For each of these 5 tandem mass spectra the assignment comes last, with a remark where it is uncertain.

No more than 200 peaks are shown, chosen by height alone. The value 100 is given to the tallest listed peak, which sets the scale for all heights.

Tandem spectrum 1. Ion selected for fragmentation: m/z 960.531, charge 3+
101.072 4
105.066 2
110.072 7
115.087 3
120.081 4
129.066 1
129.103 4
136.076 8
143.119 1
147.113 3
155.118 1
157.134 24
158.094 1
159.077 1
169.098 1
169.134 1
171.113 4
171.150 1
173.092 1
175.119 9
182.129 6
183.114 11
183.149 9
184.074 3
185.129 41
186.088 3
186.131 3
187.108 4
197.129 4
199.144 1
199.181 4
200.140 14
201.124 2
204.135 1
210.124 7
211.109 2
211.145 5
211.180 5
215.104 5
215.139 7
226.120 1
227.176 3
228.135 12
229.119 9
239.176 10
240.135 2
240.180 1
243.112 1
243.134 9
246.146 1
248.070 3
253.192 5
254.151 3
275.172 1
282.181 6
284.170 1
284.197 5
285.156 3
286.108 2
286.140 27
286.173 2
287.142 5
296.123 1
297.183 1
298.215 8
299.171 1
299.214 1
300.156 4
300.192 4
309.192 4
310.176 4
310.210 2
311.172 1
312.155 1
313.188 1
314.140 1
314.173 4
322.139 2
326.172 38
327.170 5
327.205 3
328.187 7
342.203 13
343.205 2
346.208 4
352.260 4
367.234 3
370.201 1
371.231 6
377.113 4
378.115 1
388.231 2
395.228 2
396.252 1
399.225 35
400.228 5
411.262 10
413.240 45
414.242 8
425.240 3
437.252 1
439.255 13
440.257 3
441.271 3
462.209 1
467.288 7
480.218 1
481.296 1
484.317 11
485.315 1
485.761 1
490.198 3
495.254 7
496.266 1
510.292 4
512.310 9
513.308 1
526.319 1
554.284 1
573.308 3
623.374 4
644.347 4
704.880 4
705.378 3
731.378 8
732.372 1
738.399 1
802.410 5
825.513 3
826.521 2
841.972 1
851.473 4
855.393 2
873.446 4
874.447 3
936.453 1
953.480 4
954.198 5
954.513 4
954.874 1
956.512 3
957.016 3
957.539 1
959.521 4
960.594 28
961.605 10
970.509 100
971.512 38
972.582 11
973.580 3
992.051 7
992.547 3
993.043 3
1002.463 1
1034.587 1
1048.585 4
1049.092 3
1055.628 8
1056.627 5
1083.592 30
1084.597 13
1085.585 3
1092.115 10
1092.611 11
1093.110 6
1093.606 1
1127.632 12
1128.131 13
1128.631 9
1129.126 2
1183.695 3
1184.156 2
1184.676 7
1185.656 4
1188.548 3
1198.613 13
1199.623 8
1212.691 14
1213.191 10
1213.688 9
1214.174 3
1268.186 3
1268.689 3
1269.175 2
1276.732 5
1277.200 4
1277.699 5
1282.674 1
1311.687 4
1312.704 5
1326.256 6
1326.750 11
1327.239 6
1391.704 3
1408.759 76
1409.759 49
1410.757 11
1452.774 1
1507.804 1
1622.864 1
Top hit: QVVQ[+0.9840]GLASLATQQTLRPDGQISLLVSR [55%] or QVVQGLASLATQQTLRPDGQISLLVSR picked at isotope +1 [25%] or Q[+0.9840]VVQGLASLATQQTLRPDGQISLLVSR [5%]
Peak assignments (first sequence): 101.07 a_1, 158.09 y_1-NH3, 175.12 y_1, 200.14 a_2, 210.12 b_2-H2O, 211.11 b_2-NH3, 228.14 b_2, 282.18 int. LVS-H2O, 286.14 int. VQ[+0.9840]G, 287.14 int. VQ[+0.9840]G M+1, 299.17 int. GQI, 299.21 a_3, 300.16 int. Q[+0.9840]GL, 300.19 int. LVS, 309.19 b_3-H2O, 310.18 b_3-NH3, 327.21 b_3, 328.19 int. VVQ[+0.9840], 399.23 int. VQ[+0.9840]GL, 400.23 int. VQ[+0.9840]GL M+1, 495.25 b_5-H2O, 841.97 y_15^2, 954.51 b_18^2, 954.87 parent-NH3^3, 972.58 y_9, 973.58 y_9 M+1, 992.05 y_18^2, 992.55 y_18^2 M+1, 993.04 y_18^2 M+2, 1048.59 y_19^2, 1049.09 y_19^2 M+1, 1083.59 y_20-NH3^2, 1092.12 y_20^2, 1092.61 y_20^2 M+1, 1093.11 y_20^2 M+2, 1093.61 y_20^2 M+3, 1127.63 y_21^2, 1128.13 y_21^2 M+1, 1128.63 y_21^2 M+2, 1129.13 y_21^2 M+3, 1184.16 y_22^2, 1184.68 y_11, 1212.69 y_23^2, 1213.19 y_23^2 M+1, 1213.69 y_23^2 M+2, 1268.19 y_24-H2O^2, 1268.69 y_24-H2O^2 M+1, 1277.20 y_24^2, 1277.70 y_24^2 M+1, 1408.76 b_14-H2O, 1409.76 b_14-H2O M+1, 1410.76 b_14-H2O M+2

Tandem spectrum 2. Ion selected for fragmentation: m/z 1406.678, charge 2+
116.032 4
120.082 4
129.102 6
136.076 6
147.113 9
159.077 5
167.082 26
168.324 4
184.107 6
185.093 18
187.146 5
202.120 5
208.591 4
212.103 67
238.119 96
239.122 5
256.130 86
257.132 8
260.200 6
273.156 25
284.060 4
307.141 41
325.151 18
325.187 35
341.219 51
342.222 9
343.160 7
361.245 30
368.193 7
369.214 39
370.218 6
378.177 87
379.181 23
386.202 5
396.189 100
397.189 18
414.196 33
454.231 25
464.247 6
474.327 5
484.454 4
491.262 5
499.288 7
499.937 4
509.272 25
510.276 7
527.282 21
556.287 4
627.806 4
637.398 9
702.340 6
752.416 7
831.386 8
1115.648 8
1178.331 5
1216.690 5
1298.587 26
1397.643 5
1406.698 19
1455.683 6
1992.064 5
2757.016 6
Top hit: SAPSAIPNIETFEGVSTEGGDDYITLK picked at isotope +1 [55%] or SAPSAIPN[+0.9840]IETFEGVSTEGGDDYITLK [35%]
Peak assignments (first sequence): 120.08 immonium F, 129.10 y_1-H2O, 136.08 immonium Y, 147.11 y_1, 159.08 b_2, 167.08 int. PS-H2O, 184.11 int. PN-CO, 185.09 int. PS, 212.10 int. PN, 238.12 b_3-H2O, 239.12 b_3-H2O M+1, 256.13 b_3, 257.13 b_3 M+1, 260.20 y_2, 325.15 b_4-H2O, 325.19 int. IPN, 343.16 b_4, 361.25 y_3, 369.21 int. PSAI, 370.22 int. PSAI M+1, 386.20 a_5, 396.19 b_5-H2O, 397.19 b_5-H2O M+1, 414.20 b_5, 454.23 int. PNIE, 474.33 y_4, 499.29 a_6, 509.27 b_6-H2O, 510.28 b_6-H2O M+1, 527.28 b_6, 637.40 y_5, 752.42 y_6, 1298.59 y_12, 1397.64 parent-NH3^2

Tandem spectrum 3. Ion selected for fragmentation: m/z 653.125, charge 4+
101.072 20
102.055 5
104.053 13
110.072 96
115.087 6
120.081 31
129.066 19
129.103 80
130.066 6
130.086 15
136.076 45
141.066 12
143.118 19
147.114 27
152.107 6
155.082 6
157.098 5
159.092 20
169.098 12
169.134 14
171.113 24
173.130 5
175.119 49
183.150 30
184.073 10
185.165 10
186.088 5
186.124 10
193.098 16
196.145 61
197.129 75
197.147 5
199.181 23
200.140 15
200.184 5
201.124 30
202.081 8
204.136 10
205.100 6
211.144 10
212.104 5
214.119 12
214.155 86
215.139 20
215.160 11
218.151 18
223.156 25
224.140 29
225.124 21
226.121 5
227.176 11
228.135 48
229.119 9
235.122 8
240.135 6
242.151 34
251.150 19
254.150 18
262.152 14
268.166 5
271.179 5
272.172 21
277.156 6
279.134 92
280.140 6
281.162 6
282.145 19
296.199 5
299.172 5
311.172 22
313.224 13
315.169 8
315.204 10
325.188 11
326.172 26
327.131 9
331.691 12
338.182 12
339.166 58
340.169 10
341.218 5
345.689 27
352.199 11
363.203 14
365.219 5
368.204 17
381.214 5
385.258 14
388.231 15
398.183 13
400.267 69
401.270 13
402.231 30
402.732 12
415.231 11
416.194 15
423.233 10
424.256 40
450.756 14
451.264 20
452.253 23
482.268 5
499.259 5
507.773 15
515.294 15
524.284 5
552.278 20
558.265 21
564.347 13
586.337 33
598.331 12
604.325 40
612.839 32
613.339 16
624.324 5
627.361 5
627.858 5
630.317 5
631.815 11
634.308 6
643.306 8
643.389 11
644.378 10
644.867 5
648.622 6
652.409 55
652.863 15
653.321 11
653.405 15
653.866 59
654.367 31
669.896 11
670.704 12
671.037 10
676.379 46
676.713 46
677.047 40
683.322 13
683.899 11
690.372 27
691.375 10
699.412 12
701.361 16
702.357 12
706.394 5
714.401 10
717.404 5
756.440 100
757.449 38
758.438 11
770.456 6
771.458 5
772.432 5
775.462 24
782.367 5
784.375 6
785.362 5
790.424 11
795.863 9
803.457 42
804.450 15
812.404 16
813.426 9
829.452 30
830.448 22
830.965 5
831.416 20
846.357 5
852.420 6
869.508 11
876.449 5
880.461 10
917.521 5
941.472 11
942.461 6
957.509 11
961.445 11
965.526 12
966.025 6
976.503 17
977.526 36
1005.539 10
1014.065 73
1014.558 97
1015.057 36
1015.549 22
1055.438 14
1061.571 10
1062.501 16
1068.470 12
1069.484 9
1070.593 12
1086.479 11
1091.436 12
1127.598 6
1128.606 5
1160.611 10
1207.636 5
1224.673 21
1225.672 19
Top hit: QLGGLLPGGRPPQLPLGQGEKDKPR picked at isotope +1 [99%]
Peak assignments: 101.07 a_1, 102.06 immonium E, 175.12 y_1, 212.10 int. PGG, 214.16 a_2, 215.16 a_2 M+1, 224.14 b_2-H2O, 225.12 b_2-NH3, 228.14 int. LGG, 242.15 b_2, 268.17 int. LPG, 271.18 a_3, 272.17 y_2, 277.16 y_7^3, 281.16 b_3-H2O, 282.15 b_3-NH3, 299.17 b_3, 315.17 int. GEK, 325.19 int. LPGG, 338.18 b_4-H2O, 339.17 b_4-NH3, 340.17 b_4-NH3 M+1, 341.22 int. LGGL, 368.20 int. PGGR, 400.27 y_3, 401.27 y_3 M+1, 415.23 y_7^2, 451.26 b_5-H2O, 452.25 b_5-NH3, 499.26 y_9-NH3^2, 507.77 y_9^2, 515.29 y_4, 564.35 b_6-H2O, 604.33 y_11-NH3^2, 612.84 y_11^2, 613.34 y_11^2 M+1, 627.36 b_13-H2O^2, 627.86 b_13-H2O^2 M+1, 643.39 y_5, 648.62 parent-NH3^4, 676.38 y_19^3, 676.71 y_19^3 M+1, 677.05 y_19^3 M+2, 683.90 b_14-H2O^2, 772.43 y_6, 829.45 y_7, 830.45 y_7 M+1, 957.51 y_8, 965.53 y_18^2, 966.03 y_18^2 M+1, 1005.54 y_19-NH3^2, 1014.07 y_19^2, 1014.56 y_19^2 M+1, 1015.06 y_19^2 M+2, 1070.59 y_20^2, 1207.64 y_11-NH3, 1224.67 y_11, 1225.67 y_11 M+1

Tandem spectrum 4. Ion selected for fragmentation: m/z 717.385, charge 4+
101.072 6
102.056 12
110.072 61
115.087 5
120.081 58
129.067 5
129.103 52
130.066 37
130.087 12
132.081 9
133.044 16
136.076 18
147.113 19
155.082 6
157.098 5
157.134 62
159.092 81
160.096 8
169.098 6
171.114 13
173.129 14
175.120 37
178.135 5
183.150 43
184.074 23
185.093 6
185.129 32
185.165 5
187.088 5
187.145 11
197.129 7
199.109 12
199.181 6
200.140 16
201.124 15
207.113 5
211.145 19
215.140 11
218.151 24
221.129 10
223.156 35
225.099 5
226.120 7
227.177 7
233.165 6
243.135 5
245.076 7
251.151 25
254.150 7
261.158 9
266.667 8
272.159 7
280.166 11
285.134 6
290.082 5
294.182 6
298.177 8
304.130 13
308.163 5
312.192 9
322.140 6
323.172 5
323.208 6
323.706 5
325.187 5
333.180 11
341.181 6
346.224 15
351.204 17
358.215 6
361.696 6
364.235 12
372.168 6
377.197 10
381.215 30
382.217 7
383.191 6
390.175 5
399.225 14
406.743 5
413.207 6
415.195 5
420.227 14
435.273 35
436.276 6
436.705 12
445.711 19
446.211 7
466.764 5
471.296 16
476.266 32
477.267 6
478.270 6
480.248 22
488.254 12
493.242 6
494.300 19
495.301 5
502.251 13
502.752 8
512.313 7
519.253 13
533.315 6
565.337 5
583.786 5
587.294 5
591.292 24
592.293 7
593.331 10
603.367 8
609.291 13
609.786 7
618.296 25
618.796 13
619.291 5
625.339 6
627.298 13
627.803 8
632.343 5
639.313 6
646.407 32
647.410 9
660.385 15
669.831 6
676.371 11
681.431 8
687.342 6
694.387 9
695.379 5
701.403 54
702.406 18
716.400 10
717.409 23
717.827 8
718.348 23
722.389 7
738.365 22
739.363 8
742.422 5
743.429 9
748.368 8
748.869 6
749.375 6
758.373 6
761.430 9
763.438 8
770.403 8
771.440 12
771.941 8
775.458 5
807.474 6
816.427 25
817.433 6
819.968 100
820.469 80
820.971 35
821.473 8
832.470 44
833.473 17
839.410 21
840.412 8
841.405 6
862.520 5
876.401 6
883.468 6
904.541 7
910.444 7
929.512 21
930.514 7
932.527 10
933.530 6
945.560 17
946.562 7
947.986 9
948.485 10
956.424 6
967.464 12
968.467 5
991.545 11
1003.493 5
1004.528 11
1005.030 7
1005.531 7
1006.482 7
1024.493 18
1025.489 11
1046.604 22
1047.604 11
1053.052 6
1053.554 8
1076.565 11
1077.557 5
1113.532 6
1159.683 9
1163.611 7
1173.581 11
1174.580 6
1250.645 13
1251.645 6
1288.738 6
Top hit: HIIAPAGTPIEERPPIPSLDELWDAK picked at isotope +1 [99%]
Peak assignments: 102.06 immonium E, 110.07 immonium H, 129.10 y_1-H2O, 130.09 y_1-NH3, 147.11 y_1, 159.09 immonium W, 160.10 immonium W M+1, 200.14 y_2-H2O, 201.12 y_2-NH3, 218.15 y_2, 223.16 a_2, 226.12 int. PAG, 251.15 b_2, 266.67 b_5^2, 280.17 int. IPS-H2O, 294.18 int. TPI-H2O, 298.18 int. IPS, 308.16 y_5-NH3^2, 312.19 int. TPI, 333.18 y_3, 346.22 b_3-H2O, 364.24 b_3, 381.22 b_8^2, 413.21 int. PSLD, 415.20 int. EER, 435.27 b_4, 436.28 b_4 M+1, 519.25 y_4, 587.29 y_10^2, 603.37 b_6, 632.34 y_5, 660.39 b_7, 722.39 int. PIEERP, 743.43 b_8-H2O, 761.43 b_8, 883.47 y_15^2, 947.99 y_16^2, 948.49 y_16^2 M+1, 1004.53 y_17^2, 1005.03 y_17^2 M+1, 1005.53 y_17^2 M+2, 1053.05 y_18^2, 1053.55 y_18^2 M+1, 1173.58 y_10, 1174.58 y_10 M+1

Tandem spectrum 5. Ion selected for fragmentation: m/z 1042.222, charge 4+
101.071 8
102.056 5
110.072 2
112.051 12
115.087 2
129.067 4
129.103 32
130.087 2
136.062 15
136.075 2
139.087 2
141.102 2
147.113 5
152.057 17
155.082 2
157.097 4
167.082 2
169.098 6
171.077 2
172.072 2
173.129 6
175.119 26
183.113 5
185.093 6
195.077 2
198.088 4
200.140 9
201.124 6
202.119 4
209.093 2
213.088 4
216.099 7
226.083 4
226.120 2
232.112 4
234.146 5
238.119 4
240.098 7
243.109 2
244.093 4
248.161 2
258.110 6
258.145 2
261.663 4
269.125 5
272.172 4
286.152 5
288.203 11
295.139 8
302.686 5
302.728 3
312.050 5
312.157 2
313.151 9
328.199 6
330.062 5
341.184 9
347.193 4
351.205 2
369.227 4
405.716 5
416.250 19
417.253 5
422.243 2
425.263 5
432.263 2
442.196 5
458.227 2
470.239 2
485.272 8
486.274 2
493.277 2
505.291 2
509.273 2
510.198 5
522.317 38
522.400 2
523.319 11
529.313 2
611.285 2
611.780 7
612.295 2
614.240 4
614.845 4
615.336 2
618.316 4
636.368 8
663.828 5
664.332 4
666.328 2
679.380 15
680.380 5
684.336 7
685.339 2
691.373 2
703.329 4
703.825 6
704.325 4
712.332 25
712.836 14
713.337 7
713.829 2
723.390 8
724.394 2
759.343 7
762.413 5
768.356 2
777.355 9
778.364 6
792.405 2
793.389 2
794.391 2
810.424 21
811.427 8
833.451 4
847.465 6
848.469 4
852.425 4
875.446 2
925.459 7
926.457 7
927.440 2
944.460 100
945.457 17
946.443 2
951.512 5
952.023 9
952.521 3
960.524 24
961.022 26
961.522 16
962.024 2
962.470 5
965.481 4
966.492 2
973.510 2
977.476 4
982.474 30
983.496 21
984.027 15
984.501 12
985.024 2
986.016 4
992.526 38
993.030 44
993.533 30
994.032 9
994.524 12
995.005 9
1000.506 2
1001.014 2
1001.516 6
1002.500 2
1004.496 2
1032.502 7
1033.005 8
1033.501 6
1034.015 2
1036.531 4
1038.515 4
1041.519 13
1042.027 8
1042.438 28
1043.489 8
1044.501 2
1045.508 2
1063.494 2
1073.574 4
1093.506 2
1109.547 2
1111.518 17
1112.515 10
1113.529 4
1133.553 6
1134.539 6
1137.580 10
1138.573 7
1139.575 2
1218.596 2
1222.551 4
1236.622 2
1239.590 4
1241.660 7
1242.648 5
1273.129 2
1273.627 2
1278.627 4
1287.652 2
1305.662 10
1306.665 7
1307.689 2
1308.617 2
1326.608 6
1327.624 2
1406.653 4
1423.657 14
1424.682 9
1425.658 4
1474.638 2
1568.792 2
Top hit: AKQGTES[+79.9663]PALATSST[+79.9663]PDKPASLAAGNEPSQEGDSSNPHIR picked at isotope +2 [30%] or AKQGTES[+79.9663]PALATSSTPDKPAS[+79.9663]LAAGNEPSQEGDSSNPHIR picked at isotope +2 [20%] or AKQGTES[+79.9663]PALATSS[+79.9663]TPDKPASLAAGNEPSQEGDSSNPHIR picked at isotope +2 [15%] or AKQGTES[+79.9663]PALATS[+79.9663]STPDKPASLAAGNEPSQEGDSSNPHIR picked at isotope +2 [10%] or something unlisted [25%]
Peak assignments (first sequence): 101.07 immonium Q, 102.06 immonium E, 110.07 immonium H, 175.12 y_1, 183.11 b_2-NH3, 200.14 b_2, 243.11 int. AGN, 261.66 y_4^2, 288.20 y_2, 295.14 int. PSQ-H2O, 313.15 int. PSQ, 328.20 b_3, 341.18 int. PDK, 405.72 y_7^2, 425.26 y_3, 442.20 int. EPSQ, 505.29 y_4-NH3, 509.27 int. PDKPA, 522.32 y_4, 523.32 y_4 M+1, 611.29 y_11-H2O^2, 611.78 y_11-NH3^2, 614.24 int. PSQEGD, 636.37 y_5, 684.34 b_7-H3PO4, 685.34 b_7-H3PO4 M+1, 703.33 y_13-H2O^2, 703.83 y_13-NH3^2, 704.33 y_13-NH3^2 M+1, 712.33 y_13^2, 712.84 y_13^2 M+1, 713.34 y_13^2 M+2, 723.39 y_6, 724.39 y_6 M+1, 768.36 y_14-NH3^2, 792.41 y_7-H2O, 793.39 y_7-NH3, 794.39 y_7-NH3 M+1, 810.42 y_7, 811.43 y_7 M+1, 852.43 b_9-H3PO4, 925.46 y_8, 926.46 y_8 M+1, 982.47 y_9, 1036.53 b_11-H3PO4, 1063.49 b_10, 1093.51 y_10-H2O, 1111.52 y_10, 1112.52 y_10 M+1, 1134.54 b_11, 1137.58 b_12-H3PO4, 1222.55 y_11-NH3, 1239.59 y_11, 1278.63 y_25-H2O^2, 1308.62 y_12-H2O, 1326.61 y_12, 1406.65 y_13-NH3, 1423.66 y_13

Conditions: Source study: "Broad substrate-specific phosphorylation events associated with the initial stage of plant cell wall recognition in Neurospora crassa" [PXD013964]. Organism of origin: Neurospora crassa. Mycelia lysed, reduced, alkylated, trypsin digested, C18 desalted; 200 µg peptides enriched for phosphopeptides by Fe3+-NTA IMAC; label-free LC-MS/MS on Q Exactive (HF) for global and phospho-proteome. enzyme=trypsin.